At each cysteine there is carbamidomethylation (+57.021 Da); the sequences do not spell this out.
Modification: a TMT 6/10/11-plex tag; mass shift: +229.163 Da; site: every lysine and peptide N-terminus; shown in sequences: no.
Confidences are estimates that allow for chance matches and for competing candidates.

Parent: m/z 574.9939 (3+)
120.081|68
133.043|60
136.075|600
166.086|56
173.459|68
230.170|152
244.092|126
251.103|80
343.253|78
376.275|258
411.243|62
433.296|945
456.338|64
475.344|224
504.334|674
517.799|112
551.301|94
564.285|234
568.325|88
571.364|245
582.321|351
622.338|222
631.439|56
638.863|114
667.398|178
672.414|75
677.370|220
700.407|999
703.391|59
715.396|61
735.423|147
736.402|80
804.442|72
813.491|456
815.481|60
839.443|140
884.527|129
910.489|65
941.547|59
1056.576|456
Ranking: {"IIDEIAGDYAGK": "99%"}
Chemical formula: C72[13C]8H129N15[15N]2O24 | Monoisotopic mass: 1721.9605 Da | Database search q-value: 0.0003
Peak labels: 700.407 = b4; 433.296 = y2; 504.334 = y3; 136.075 = immonium Y; 1056.576 = b8; 813.491 = b5; 376.275 = y1; 571.364 = b3; 667.398 = y4; 230.170 = intact tag; 839.443 = y6; 884.527 = b6; 244.092 = internal-AGD; 343.253 = b1; 672.414 = a4; 910.489 = y7; 456.338 = b2; 941.547 = b7

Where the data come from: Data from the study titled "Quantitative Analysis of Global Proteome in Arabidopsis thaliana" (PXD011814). Source organism: Arabidopsis thaliana. Liquid nitrogen grinding, urea lysis, TCA precipitation, trypsin digestion, TMT 6-plex labelling, high pH RP-HPLC into 18 fractions, nanoLC-MS/MS on Q Exactive with EASY-nLC 1000. Sample conditions: material: seedling. Proteins were subjected to digestion with trypsin. Mass spectrometer: Q Exactive. Fragmentation method: HCD.